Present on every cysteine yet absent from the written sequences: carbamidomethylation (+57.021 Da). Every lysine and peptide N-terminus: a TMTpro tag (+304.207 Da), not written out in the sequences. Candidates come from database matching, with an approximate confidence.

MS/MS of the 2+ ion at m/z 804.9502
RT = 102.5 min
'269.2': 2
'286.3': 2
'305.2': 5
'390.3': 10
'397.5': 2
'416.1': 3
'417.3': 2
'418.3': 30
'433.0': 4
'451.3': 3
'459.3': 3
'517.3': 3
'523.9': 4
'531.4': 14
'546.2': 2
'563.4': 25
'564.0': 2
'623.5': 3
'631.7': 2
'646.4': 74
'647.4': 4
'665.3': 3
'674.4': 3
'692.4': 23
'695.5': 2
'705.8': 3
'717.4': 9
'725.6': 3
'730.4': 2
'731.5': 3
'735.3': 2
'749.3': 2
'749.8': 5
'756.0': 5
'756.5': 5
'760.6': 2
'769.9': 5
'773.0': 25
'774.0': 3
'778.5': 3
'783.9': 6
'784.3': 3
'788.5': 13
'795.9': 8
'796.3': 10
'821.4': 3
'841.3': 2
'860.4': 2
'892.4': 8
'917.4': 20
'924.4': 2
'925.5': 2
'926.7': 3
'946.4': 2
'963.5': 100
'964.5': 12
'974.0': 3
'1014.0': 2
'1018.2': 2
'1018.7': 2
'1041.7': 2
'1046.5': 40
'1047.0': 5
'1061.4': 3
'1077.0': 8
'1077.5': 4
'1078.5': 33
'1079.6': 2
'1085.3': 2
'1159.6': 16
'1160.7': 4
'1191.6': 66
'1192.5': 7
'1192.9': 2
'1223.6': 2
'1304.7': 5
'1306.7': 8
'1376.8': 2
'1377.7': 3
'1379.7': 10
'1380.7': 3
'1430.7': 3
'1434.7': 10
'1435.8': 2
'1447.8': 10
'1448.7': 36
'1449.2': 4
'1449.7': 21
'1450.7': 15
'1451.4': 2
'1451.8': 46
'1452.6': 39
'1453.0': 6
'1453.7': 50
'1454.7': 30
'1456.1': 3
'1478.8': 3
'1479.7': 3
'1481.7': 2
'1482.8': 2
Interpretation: ILDAAEELFQR
Chance of being right: 99%
Modified residues: only the fixed ones | Error: +0.9 ppm | Intensity explained: 54% | Bond coverage: 10 of 10 | Protein's organism: Streptomyces formicae
Peaks accounted for:
ion	m/z
a1	390.3
b1	418.3
b2	531.4
y4	563.4
b3	646.4
b3 isotope	647.4
y5-H2O	674.4
y5	692.4
b4	717.4
b5	788.5
parent-H2O++	795.9
y6	821.4
y7	892.4
b6	917.4
y8-NH3	946.4
y8	963.5
y8 isotope	964.5
b7	1046.5
y9-NH3	1061.4
y9	1078.5
y9 isotope	1079.6
b8	1159.6
b8 isotope	1160.7
y10	1191.6
y10 isotope	1192.5
b9	1306.7
b10	1434.7
b10 isotope	1435.8

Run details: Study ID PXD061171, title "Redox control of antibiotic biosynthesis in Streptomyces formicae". Material from Streptomyces formicae was analysed. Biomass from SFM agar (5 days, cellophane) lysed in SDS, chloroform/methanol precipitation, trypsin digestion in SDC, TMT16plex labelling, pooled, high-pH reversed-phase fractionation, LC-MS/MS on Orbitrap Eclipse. Protease: trypsin. Mass spectrometer: Orbitrap Eclipse. Fragmentation method: CID. Fragment masses are of low resolution, good to about 0.5 m/z.